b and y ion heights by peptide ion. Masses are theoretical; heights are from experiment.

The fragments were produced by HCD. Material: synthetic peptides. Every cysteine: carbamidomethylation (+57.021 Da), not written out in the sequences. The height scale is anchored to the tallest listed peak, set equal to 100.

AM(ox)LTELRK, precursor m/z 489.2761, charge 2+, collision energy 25
219.080 64 b2
332.164 9 b3
380.240 9 y6^2
416.298 18 y3
453.758 36 y7^2
545.341 18 y4
646.388 64 y5
759.472 100 y6

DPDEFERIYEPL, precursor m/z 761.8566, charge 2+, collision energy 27
132.102 5 y1
213.087 4 b2
229.155 100 y2
328.114 5 b3
358.197 3 y3
445.188 2 b7^2
457.157 5 b4
501.730 2 b8^2
583.262 3 b9^2
604.225 2 b5
647.783 9 b10^2
696.309 2 b11^2
704.343 2 y11^2
733.268 1 b6
790.446 2 y6
889.369 3 b7
919.488 3 y7
1002.453 6 b8
1066.557 5 y8
1165.516 8 b9
1195.599 1 y9
1294.559 30 b10
1310.626 1 y10

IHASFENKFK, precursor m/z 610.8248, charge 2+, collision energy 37
147.113 20 y1
251.150 100 b2
294.181 25 y2
322.187 25 b3
409.219 3 b4
422.276 10 y3
536.319 13 y4
554.283 31 y9^2
556.288 3 b5
665.362 6 y5
685.330 4 b6
799.373 2 b7
812.430 6 y6
899.462 26 y7
927.468 2 b8
970.499 47 y8
1107.558 2 y9

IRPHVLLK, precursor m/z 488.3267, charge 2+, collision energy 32
147.113 71 y1
252.656 22 b4^2
260.197 59 y2
270.192 21 b2
302.190 100 b5^2
353.734 3 y6^2
358.732 91 b6^2
373.281 21 y3
415.274 18 b7^2
431.785 3 y7^2
472.349 7 y4
504.304 71 b4
603.373 66 b5
609.408 1 y5
706.461 26 y6
716.457 91 b6
829.541 50 b7

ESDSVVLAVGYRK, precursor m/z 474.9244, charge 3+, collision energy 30
147.113 9 y1
217.082 5 b2
262.153 3 y4^2
303.214 2 y2
311.687 14 y5^2
347.206 28 y6^2
403.748 52 y7^2
453.282 88 y8^2
466.277 10 y3
502.816 33 y9^2
518.209 2 b5
523.299 78 y4
546.332 38 y10^2
603.846 27 y11^2
617.278 3 b6
622.367 59 y5
647.362 10 y12^2
693.404 100 y6
806.488 58 y7
905.557 20 y8

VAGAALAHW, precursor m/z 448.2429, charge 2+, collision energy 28
171.113 52 b2
205.097 19 y1
228.134 15 b3
299.171 5 b4
334.679 2 y6^2
342.156 33 y2
363.190 1 y7^2
370.208 1 b5
398.709 3 y8^2
413.193 17 y3
526.277 14 y4
597.314 27 y5
668.352 9 y6
691.389 2 b8
725.373 100 y7
796.410 50 y8

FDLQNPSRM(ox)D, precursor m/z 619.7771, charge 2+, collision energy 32
263.103 40 b2
281.080 6 y2
311.137 3 y5^2
376.187 12 b3
432.187 2 y7^2
437.181 4 y3
504.245 6 b4
524.213 7 y4
618.288 5 b5
621.266 100 y5
735.309 61 y6
863.368 21 y7
958.474 4 b8
976.452 10 y8
1091.479 7 y9

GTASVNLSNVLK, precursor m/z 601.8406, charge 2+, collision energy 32
147.113 12 y1
159.076 23 b2
230.114 1 b3
260.197 16 y2
317.146 8 b4
359.265 6 y3
416.214 2 b5
473.308 12 y4
530.257 1 b6
560.340 42 y5
643.341 1 b7
673.424 28 y6
787.467 100 y7
886.536 35 y8
973.568 46 y9
1044.605 22 y10

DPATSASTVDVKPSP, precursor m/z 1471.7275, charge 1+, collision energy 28
300.155 14 y3
385.172 8 b4
428.250 39 y4
472.204 7 b5
527.319 42 y5
543.241 23 b6
630.273 17 b7
642.346 20 y6
731.321 12 b8
741.414 7 y7
830.389 30 b9
929.494 12 y9
945.416 65 b10
1044.484 79 b11
1087.563 6 y11
1172.579 23 b12
1259.648 11 y13
1269.632 6 b13
1356.701 100 y14